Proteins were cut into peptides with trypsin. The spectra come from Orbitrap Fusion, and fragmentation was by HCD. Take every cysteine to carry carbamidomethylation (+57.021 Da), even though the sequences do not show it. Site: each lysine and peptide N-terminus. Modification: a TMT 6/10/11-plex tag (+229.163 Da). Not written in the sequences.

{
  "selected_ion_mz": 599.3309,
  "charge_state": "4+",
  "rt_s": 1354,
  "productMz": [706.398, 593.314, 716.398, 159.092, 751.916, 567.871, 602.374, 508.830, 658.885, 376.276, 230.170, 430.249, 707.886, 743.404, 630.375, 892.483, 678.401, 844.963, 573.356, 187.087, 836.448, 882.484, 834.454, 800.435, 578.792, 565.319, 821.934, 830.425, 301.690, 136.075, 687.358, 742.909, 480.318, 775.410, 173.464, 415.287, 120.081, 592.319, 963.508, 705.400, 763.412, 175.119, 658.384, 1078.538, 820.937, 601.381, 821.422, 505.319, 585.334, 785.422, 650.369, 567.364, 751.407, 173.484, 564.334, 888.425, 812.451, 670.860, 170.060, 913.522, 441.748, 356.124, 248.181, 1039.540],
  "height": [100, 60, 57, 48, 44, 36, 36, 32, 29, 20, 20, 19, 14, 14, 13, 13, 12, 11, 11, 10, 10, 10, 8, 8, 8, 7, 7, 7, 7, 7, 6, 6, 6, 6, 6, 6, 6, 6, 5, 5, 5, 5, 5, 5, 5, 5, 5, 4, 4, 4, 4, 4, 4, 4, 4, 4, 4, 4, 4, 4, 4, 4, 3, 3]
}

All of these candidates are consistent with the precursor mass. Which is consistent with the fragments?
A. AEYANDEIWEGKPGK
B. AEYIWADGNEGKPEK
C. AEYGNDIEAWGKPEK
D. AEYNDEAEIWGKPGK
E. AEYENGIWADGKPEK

Candidate B. Matching b and y ions: 4 for A, 18 for B, 8 for C, 3 for D and 8 for E.

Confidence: 0.99
Fragment matches: 706.40 (b4) | 593.31 (b3) | 716.40 (y9(2+)) | 159.09 (immonium W) | 751.92 (y10(2+)) | 602.37 (y3) | 508.83 (y5(2+)) | 658.89 (y8(2+)) | 376.28 (y1) | 230.17 (cleaved tag) | 430.25 (b2) | 707.89 (y9-NH3(2+)) | 743.40 (y10-NH3(2+)) | 630.38 (y7(2+)) | 892.48 (b5) | 678.40 (a4) | 844.96 (y11(2+)) | 573.36 (y6(2+)) | 836.45 (y11-NH3(2+)) | 565.32 (a3) | 301.69 (y3(2+)) | 136.08 (immonium Y) | 742.91 (y10-H2O(2+)) | 480.32 (y4(2+)) | 415.29 (internal GK) | 963.51 (b6) | 1078.54 (b7) | 505.32 (y2) | 650.37 (y8-NH3(2+))